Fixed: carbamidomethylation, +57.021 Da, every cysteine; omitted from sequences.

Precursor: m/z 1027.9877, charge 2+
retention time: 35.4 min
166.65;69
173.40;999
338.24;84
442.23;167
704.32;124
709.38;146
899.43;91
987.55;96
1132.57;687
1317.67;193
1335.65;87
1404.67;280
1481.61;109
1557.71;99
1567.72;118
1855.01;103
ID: SSLAEYSGQPFAIGQ(+0.98)VDER - 55% / anything else - 45%
Observed mass: 2053.961 Da
Marked peaks:
y6+ 704.32
y10+ 1132.57
y13+ +SGQ 1404.67
y14+ +Y 1567.72

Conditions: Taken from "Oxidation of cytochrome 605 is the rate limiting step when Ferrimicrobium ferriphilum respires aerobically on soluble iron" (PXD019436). The sample comes from Ferrimicrobium acidiphilum DSM 19497. Recorded for this sample: run type: fraction series; strain: DSM 19497; material: cells; fraction: basic reverse phase fraction 08. Digestion was done with trypsin. Instrument: Orbitrap Fusion, HCD.